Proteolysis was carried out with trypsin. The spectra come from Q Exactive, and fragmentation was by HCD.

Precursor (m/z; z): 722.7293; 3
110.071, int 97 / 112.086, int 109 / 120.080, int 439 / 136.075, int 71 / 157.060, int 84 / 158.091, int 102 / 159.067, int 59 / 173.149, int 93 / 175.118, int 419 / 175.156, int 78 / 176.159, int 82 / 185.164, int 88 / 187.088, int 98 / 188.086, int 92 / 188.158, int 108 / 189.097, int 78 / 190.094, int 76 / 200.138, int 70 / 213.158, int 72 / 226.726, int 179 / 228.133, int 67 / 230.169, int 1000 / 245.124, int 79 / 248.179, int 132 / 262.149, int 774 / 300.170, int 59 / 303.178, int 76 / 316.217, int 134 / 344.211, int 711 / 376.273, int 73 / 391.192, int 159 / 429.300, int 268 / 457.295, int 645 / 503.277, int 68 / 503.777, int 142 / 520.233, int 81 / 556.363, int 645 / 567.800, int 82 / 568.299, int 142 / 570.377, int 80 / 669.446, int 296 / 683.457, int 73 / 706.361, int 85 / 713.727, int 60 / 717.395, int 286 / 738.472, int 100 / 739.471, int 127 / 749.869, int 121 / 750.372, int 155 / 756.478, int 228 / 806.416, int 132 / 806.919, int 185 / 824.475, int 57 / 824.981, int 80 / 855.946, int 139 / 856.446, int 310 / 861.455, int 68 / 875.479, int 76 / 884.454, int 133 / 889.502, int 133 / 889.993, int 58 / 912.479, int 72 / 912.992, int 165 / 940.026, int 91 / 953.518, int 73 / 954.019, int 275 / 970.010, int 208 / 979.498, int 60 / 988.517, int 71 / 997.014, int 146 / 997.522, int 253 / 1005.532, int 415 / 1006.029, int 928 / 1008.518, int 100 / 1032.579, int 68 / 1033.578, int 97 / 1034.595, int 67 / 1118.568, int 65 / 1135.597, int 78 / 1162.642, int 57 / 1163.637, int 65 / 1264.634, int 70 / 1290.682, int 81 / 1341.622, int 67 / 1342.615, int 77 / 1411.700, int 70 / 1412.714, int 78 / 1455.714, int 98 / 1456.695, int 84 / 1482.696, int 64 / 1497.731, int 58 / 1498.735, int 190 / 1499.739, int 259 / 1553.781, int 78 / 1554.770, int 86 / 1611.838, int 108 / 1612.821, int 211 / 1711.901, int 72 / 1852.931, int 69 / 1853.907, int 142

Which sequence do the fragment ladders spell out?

Precursor m/z = 722.7293, charge = 3+, neutral mass = 2165.166 Da.

Stepping through the y ions from the C-terminus, beginning from water plus a proton (19.018):
y1 175.118: +156.100 = R
y2 262.149: +87.031 = S
y3 391.192: +129.043 = E
y4 520.233: +129.041 = E
y(n) 1497.731: +977.498 = an unread stretch
The gap from the last y ion to the whole peptide (MH+) is 668.44, which corresponds to an unread stretch

b series from the N-terminal end, starting value H+ (1.007):
b1 344.211: +343.204 = N with the terminal +229.16
b2 457.295: +113.084 = L/I
b3 556.363: +99.068 = V
b4 669.446: +113.083 = L/I
b5 756.478: +87.032 = S
b7 1032.579: +276.101 = a gap, perhaps E + F

The complement of y 520.233 lies 614.37 from b 1032.579: an unread stretch

These singly charged ions give only part of the sequence: [TMT6plex]-NLVLS[gap 276.101][gap 614.37]EESR. I and L are not distinguished.

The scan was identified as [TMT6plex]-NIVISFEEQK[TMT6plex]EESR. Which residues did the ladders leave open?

276.101 = FE (calculated 276.111)
614.37 = EQK[TMT6plex] (calculated 614.359)
Peptide mass: 2165.173 Da (calculated).

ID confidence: very strong
Fragment assignments:
112.086	immonium R-NH3
120.080	immonium F
158.091	y1-NH3
175.118	y1
230.169	intact tag
245.124	y2-NH3
262.149	y2
316.217	a1
344.211	b1
391.192	y3
429.300	a2
457.295	b2
503.277	y6^2
520.233	y4
556.363	b3
567.800	y7^2
669.446	b4
738.472	b5-H2O
756.478	b5
988.517	y6-NH3
1032.579	b7
1497.731	y10